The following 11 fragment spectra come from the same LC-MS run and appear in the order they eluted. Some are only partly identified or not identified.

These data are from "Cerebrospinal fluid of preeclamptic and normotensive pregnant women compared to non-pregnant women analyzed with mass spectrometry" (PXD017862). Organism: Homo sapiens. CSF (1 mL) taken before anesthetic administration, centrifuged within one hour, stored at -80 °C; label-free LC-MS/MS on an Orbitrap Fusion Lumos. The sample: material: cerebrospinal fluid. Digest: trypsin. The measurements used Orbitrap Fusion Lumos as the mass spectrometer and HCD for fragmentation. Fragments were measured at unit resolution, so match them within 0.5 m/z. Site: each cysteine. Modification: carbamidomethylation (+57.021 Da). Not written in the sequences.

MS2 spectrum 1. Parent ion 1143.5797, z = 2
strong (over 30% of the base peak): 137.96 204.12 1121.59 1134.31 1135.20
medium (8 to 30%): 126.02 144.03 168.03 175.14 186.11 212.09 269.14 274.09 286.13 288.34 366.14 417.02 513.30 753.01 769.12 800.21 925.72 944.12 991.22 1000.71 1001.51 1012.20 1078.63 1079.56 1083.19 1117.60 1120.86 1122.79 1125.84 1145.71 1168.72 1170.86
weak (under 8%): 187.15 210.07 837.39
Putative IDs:
1. ERPPTFLTPEGNASNKEELR picked at isotope +1 | 90%
Theoretical neutral mass: 2284.1448 Da
Share of listed intensity explained: 31%
Source protein: Neuronal cell adhesion molecule (NRCAM, Q92823)
Protein's organism: Homo sapiens
What each peak is: precursor-H2O++ 1134.31, y18++ 1000.71, y19++ 1078.63, b2-NH3+ 269.14, y2+ 288.34, y1+ 175.14, y10+ 1117.60, b3-NH3+ 366.14, b2+ 286.13, b10+ 1168.72

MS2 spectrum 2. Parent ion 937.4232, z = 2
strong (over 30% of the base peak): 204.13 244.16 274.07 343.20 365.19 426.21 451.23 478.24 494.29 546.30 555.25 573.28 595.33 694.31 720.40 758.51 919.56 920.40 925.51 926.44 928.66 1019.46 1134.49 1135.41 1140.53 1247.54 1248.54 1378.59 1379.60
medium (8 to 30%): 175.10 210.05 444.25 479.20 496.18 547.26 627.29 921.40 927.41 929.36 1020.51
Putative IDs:
1. QQ[Deamidated]THMLDVMQDHFSR | 55%
2. Q[Deamidated]QTHMLDVMQDHFSR | 40%
These differ only in where the modification sits.
Source protein: Clusterin (CLU, P10909)
Protein's organism: Homo sapiens
What each peak is (first sequence): y4+ 546.30, y7+ 920.40, precursor-H2O++ 928.66, y9+ 1134.49, y10+ 1247.54, y11+ 1378.59, y10+ isotope 1248.54, y8+ 1019.46, y12++ 758.51, b4-H2O+ 478.24, y11+ isotope 1379.60, y9+ isotope 1135.41, y1+ 175.10, b5+ 627.29, precursor-NH3++ 929.36, y7+ isotope 921.40, b4+ 496.18, y8+ isotope 1020.51, y4+ isotope 547.26

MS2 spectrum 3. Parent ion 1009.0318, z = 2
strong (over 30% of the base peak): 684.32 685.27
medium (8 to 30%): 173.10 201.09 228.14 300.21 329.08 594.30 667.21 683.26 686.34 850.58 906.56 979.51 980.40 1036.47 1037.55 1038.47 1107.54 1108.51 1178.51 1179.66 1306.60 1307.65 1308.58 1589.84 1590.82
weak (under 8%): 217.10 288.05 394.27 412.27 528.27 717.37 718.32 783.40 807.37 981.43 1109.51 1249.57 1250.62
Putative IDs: not identified

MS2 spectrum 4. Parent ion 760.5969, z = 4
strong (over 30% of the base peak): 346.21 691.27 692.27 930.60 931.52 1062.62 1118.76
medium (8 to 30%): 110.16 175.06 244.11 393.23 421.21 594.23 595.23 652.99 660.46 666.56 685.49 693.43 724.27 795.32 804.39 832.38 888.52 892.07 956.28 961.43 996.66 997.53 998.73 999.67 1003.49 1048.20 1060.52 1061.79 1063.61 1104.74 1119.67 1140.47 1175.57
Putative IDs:
1. HQEAQ[Deamidated]EACSSQGLILHGSGMLLPCGSDR | 50%
2. HQ[Deamidated]EAQEACSSQGLILHGSGMLLPCGSDR | 45%
These differ only in where the modification sits.
Source protein: Amyloid beta precursor like protein 1 (APLP1, P51693)
Protein's organism: Homo sapiens
What each peak is (first sequence): y6+ 691.27, y6++ 346.21, y6+ isotope 692.27, b21++ 1118.76, b19++ 996.66, b7+ 795.32, b6+ 724.27, b20++ 1061.79, y5+ 594.23, y1+ 175.06, y18++ 956.28, y19++ 999.67, y17++ 892.07, y7+ 804.39, b25+++ 888.52

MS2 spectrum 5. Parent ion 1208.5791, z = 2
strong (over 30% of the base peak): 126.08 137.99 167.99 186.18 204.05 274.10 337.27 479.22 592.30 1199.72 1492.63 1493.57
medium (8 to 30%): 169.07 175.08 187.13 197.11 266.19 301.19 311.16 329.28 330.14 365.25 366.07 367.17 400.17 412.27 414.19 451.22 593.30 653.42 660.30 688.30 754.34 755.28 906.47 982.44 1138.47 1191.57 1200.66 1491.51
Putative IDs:
1. QGPVNLLSDPEQGVEVTGQ[Deamidated]YER | 75%
2. something else | 25%
What each peak is: b6-NH3+ 592.30, y13+ 1492.63, precursor-H2O++ 1199.72, b2-H2O+ 167.99, b2+ 186.18, y13+ isotope 1493.57, b5-NH3+ 479.22, b4-NH3+ 365.25, b6-NH3+ isotope 593.30, y6+ 754.34, y10+ 1138.47, y5+ 653.42, y8+ 982.44, b9-H2O+ 906.47, y1+ 175.08, b3-NH3+ 266.19

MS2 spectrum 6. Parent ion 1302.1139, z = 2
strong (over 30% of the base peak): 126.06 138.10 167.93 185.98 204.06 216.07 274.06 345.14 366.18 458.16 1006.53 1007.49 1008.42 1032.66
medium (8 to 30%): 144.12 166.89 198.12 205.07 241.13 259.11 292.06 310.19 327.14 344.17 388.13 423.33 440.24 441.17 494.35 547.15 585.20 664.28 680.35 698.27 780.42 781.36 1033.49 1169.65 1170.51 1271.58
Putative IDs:
1. NTEILTGSWSDQTYPEGTQ[Deamidated]AIYK | 65%
2. NTEILTGSWSDQ[Deamidated]TYPEGTQAIYK | 10%
3. NTEILTGSWSDQTYPEGTQAIYK picked at isotope +1 | 5%
4. something else | 20%
What each peak is (first sequence): y9+ 1007.49, b2+ 216.07, b4+ 458.16, b3+ 345.14, y9+ isotope 1008.42, y2+ 310.19, b4-H2O+ 440.24, y10+ 1170.51, y11+ 1271.58, y7+ 781.36, y2-H2O+ 292.06, b3-H2O+ 327.14, y3+ 423.33, y4+ 494.35, b2-H2O+ 198.12

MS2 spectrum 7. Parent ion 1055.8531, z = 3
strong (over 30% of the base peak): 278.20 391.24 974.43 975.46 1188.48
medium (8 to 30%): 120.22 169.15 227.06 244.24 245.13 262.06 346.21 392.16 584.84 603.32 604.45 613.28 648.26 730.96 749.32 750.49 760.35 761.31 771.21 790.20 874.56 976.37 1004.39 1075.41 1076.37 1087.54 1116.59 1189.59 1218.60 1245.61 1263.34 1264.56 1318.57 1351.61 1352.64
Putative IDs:
1. YNILPEKEEFPFALGVQ[Deamidated]TLPQTCDEPK picked at isotope +1 | 50%
2. YNILPEKEEFPFALGVQ[Deamidated]TLPQ[Deamidated]TCDEPK | 35%
3. YNILPEKEEFPFALGVQTLPQ[Deamidated]TCDEPK picked at isotope +1 | 5%
Either deamidation, or the instrument picked a heavier isotope.
Source protein: Alpha-2-macroglobulin (A2M, P01023)
Protein's organism: Homo sapiens
What each peak is (first sequence): y8+ 974.43, b3+ 391.24, y8+ isotope 975.46, b2+ 278.20, y10+ 1188.48, y10+ isotope 1189.59, b13++ 790.20, y2+ 244.24, y5+ 648.26, b10-H2O+ 1245.61, immonium F 120.22, y6+ 749.32, b9+ 1116.59, y9+ 1087.54, y2-NH3+ 227.06

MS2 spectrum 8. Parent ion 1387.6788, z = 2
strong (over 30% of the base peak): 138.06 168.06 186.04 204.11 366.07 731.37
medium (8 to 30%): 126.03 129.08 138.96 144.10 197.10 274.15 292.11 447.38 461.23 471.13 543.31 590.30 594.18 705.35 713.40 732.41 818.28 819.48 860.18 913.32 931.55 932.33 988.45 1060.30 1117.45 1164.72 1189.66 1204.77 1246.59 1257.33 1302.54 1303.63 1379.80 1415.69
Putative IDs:
1. SMGGKEDLIWELLNQ[Deamidated]AQEHFGKDK | 40%
2. SMGGKEDLIWELLNQAQ[Deamidated]EHFGKDK | 35%
3. SMGGKEDLIWELLN[Deamidated]QAQEHFGKDK | 20%
These differ only in where the modification sits.
Source protein: Serotransferrin (TF, P02787)
Protein's organism: Homo sapiens
What each peak is (first sequence): y6+ 731.37, b9+ 931.55, y6-H2O+ 713.40, b7+ 705.35, y5+ 594.18, y1-H2O+ 129.08, y4+ 447.38, b6+ 590.30, b8+ 818.28, y8+ 988.45, y11+ 1302.54, b10+ 1117.45, y6+ isotope 732.41, y12+ 1415.69, b11+ 1246.59, b22++ 1257.33, b5+ 461.23, b20++ 1164.72, y7+ 860.18, y11+ isotope 1303.63, b9-H2O+ 913.32

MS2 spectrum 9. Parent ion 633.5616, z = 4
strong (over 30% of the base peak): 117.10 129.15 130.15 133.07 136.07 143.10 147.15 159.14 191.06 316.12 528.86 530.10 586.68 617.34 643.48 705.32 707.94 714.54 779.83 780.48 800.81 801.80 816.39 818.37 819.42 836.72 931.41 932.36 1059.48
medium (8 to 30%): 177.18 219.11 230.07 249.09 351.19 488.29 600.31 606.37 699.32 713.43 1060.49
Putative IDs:
1. SMGGKEDLIWELLNQ[Deamidated]AQEHFGK | 60%
2. SMGGKEDLIWELLN[Deamidated]QAQEHFGK | 30%
3. SMGGKEDLIWELLNQAQ[Deamidated]EHFGK | 5%
These differ only in where the modification sits.
Source protein: Serotransferrin (TF, P02787)
Protein's organism: Homo sapiens
What each peak is (first sequence): immonium W 159.14, b8+ 818.37, a2+ 191.06, y11++ 643.48, y13++ 800.81, y9+ 1059.48, b9+ 931.41, b8+ isotope 819.42, y12++ 707.94, y1+ 147.15, y7+ 816.39, b9+ isotope 932.36, y1-H2O+ 129.15, y5+ 617.34, b7+ 705.32, y12-NH3++ or y12-H2O++ 699.32, y5-NH3+ 600.31, y9+ isotope 1060.49, y4+ 488.29, y3+ 351.19, b2+ 219.11

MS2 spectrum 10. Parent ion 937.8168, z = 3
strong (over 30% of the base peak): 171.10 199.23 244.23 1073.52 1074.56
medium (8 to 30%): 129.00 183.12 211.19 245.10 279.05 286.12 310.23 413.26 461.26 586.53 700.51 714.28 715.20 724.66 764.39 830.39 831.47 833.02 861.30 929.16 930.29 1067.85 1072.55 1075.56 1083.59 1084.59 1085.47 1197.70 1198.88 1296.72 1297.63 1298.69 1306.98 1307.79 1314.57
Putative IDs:
1. VVSMDENFHPLNELIPLVYIQDPK picked at isotope +1 | 40%
2. VVSMDENFHPLNELIPLVYIQ[Deamidated]DPK | 35%
3. something else | 25%
Either deamidation, or the instrument picked a heavier isotope.
What each peak is (first sequence): a2+ 171.10, y2+ 244.23, b2+ 199.23, y20++ 1197.70, y22++ 1306.98, y11+ 1298.69, y1-H2O+ 129.00, b3+ 286.12, y12++ 714.28, y9+ 1072.55

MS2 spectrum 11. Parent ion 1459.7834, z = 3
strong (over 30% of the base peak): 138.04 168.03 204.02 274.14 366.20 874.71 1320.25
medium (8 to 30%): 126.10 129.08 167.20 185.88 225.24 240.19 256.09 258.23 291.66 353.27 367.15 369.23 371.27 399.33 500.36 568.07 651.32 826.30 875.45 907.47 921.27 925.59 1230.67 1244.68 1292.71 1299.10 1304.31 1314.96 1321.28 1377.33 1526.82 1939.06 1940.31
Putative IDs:
1. EKLEPITLQSGQSLVLPCRPPIGLPPPIIFWMDNSFQR picked at isotope +3 | 55%
2. something else | 45%
What each peak is: y14++ 874.71, y5+ 651.32, b4+ 500.36, y13++ 826.30, y34+++ 1292.71, b2-H2O+ 240.19, b2+ 258.23, b3-H2O+ 353.27, b3+ 371.27, b8-NH3+ 907.47, y9+ 1230.67